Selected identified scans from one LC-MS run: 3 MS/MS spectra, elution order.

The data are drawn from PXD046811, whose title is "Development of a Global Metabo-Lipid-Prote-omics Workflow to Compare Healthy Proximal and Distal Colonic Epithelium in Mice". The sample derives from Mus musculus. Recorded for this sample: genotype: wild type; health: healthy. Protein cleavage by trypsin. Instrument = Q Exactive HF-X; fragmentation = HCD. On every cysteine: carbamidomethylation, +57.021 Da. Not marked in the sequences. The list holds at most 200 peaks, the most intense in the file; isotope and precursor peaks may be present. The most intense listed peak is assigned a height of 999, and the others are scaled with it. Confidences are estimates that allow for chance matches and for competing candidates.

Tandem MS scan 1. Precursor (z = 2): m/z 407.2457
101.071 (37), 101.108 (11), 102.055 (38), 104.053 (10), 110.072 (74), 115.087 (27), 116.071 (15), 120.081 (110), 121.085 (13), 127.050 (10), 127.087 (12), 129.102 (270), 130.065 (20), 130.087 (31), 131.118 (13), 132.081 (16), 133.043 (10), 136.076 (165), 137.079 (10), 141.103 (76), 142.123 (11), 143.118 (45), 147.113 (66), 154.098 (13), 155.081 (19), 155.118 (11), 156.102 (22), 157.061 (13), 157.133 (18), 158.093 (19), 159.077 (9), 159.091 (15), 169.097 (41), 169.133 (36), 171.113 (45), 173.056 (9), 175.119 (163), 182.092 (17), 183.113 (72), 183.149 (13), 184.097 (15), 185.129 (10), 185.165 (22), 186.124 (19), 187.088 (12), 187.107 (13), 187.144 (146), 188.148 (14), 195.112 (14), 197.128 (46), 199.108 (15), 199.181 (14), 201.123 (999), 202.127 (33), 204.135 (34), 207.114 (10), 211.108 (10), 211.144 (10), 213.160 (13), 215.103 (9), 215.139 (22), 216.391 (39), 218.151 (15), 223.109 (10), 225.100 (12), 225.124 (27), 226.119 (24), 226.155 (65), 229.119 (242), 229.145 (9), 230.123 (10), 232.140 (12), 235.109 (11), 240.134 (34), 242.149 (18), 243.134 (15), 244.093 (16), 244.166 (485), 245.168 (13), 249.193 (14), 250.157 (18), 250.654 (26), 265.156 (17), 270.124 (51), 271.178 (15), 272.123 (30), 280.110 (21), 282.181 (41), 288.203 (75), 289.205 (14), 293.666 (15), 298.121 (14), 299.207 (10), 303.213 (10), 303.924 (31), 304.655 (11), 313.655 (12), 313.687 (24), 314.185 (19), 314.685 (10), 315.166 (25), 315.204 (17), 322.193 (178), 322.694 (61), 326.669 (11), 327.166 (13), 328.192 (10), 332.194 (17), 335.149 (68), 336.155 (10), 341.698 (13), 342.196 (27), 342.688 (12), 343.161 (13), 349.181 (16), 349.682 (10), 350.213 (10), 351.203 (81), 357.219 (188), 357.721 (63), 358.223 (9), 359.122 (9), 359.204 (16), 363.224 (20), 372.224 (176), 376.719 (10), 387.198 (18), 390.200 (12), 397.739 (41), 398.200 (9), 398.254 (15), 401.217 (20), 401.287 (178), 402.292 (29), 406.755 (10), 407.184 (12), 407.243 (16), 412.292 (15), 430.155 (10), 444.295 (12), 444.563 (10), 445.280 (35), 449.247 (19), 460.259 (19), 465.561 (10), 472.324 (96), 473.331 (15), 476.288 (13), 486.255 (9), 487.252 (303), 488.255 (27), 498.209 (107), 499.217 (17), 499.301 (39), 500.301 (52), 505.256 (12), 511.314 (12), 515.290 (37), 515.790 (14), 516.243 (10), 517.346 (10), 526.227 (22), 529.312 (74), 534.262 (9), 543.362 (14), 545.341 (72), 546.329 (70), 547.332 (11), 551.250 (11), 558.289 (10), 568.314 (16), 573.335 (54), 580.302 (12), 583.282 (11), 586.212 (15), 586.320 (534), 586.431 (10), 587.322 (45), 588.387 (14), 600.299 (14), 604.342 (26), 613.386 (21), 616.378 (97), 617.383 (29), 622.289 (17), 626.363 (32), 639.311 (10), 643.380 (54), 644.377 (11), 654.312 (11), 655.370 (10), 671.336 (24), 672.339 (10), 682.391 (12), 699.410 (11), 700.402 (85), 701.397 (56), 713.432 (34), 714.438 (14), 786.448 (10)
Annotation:
ion	m/z
Q immonium	101.071
K immonium	101.108
y1-H2O	129.102
y1-NH3	130.087
a2	143.118
y1	147.113
b2	171.113
y2-H2O	186.124
y2-NH3	187.107
y2	204.135
b3-H2O	250.157
y5-NH3 2+	265.156
y3-H2O	314.185
y3-NH3	315.166
y6 2+	322.193
y6 2+ 13C	322.694
y3	332.194
y7-H2O 2+	341.698
y7-NH3 2+	342.196
b4-H2O	351.203
p 2+	407.243
y4	445.280
y5	546.329
y5 13C	547.332
y6-NH3	626.363
y6	643.380
y7-H2O	682.391
y7	700.402
Sequence: LGPTLQGK - probable, 90%
Backbone bonds with an ion: 7 of 7 | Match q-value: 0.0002 | Measured neutral mass: 812.477 Da | Stretches of unproven order: none

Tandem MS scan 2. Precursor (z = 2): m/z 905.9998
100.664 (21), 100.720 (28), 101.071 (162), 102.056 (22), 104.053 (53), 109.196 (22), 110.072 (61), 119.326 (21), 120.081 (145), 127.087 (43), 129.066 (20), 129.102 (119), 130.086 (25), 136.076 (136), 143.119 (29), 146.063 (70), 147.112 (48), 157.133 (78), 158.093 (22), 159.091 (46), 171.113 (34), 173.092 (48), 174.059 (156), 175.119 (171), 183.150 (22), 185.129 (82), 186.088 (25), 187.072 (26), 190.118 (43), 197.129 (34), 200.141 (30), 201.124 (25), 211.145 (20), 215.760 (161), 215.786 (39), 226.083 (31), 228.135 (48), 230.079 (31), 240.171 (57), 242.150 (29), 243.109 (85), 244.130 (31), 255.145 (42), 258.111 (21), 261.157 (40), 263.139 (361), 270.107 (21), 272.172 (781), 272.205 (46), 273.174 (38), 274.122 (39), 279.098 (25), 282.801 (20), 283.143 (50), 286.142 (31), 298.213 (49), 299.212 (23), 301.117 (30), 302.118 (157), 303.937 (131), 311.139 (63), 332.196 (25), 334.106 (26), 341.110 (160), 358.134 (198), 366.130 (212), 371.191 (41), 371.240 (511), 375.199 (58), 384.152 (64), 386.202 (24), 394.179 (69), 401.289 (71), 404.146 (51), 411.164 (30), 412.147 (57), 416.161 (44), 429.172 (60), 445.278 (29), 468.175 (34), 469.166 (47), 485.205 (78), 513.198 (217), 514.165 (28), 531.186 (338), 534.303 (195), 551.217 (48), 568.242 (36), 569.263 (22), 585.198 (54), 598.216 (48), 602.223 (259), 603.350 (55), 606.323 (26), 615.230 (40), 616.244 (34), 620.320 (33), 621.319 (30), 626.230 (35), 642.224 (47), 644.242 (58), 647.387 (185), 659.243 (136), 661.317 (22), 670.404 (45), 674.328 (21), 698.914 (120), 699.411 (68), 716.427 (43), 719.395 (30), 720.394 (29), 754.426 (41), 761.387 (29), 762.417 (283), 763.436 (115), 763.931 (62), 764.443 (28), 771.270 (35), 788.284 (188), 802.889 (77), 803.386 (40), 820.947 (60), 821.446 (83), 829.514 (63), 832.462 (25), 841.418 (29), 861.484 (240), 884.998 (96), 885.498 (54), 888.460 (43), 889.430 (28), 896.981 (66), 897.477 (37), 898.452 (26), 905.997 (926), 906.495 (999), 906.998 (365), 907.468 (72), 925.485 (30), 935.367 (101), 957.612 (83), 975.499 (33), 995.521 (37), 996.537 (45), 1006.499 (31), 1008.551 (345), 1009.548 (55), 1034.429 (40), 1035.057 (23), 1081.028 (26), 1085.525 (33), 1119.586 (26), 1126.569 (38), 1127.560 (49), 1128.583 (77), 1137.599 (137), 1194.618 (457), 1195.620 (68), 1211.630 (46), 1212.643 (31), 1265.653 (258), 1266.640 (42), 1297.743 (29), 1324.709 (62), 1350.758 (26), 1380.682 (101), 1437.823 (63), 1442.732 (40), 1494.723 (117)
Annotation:
ion	m/z
E immonium	102.056
a2	143.119
y1-NH3	158.093
b2	171.113
y1	175.119
b3	286.142
y3	401.289
b6	569.263
y5	603.350
y12 2+	670.404
y13 2+	698.914
y13 2+ 13C	699.411
y6	716.427
y14-H2O 2+	754.426
y14 2+	763.436
y14 2+ 13C	763.931
y15 2+	820.947
y15 2+ 13C	821.446
y7	829.514
p 2+	905.997
p 2+ 13C	906.495
p 2+ 13C2	906.998
y8	957.612
Sequence: GIDEGPDGLKLISDIIR - probable, 90%
Backbone bonds with an ion: 11 of 16 | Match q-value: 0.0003 | Measured neutral mass: 1809.985 Da | Stretches of unproven order: G1-I2, D7-L9, S13-D14

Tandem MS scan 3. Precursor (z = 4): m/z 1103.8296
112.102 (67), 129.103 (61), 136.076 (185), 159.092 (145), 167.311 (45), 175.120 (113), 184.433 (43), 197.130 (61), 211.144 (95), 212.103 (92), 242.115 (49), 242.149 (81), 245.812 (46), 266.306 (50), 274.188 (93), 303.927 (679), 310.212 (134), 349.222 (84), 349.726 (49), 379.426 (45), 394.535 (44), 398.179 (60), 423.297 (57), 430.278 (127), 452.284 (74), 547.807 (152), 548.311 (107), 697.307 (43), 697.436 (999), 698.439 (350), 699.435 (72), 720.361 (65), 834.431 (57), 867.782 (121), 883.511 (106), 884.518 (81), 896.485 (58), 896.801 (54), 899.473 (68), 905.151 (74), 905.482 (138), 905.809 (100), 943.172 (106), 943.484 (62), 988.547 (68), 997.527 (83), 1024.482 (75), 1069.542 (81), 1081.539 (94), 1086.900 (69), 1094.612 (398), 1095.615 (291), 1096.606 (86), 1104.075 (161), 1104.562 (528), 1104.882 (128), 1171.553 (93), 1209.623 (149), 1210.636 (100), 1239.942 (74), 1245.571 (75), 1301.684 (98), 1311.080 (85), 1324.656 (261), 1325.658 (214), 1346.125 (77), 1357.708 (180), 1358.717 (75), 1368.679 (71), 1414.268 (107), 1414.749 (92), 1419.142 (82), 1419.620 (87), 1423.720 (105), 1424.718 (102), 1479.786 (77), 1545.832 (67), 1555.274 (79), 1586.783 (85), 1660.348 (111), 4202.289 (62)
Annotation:
ion	m/z
Y immonium	136.076
W immonium	159.092
y1	175.120
int(PV)	197.130
b2	211.144
int(PN)	212.103
int(LQ)	242.149
y2	274.188
b3	310.212
y7 2+	349.222
y7 2+ 13C	349.726
b4	423.297
y4	430.278
y10 2+	547.807
y10 2+ 13C	548.311
y7	697.436
y7 13C	698.439
y8	883.511
y8 13C	884.518
b24 3+	905.151
b24 3+ 13C	905.482
b24 3+ 13C2	905.809
y10	1094.612
y10 13C	1095.615
y11	1209.623
y11 13C	1210.636
y12	1324.656
y12 13C	1325.658
y13	1423.720
y13 13C	1424.718
y14	1586.783
Sequence: LPVLTCTLQLREEFKQEVEGTAGLLYVDDPNWPGIGVVR - probable, 90%
Backbone bonds with an ion: 14 of 38 | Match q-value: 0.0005 | Measured neutral mass: 4411.289 Da | Stretches of unproven order: L1-P2, T5-L24, P30-N31, P33-I35, G36-V37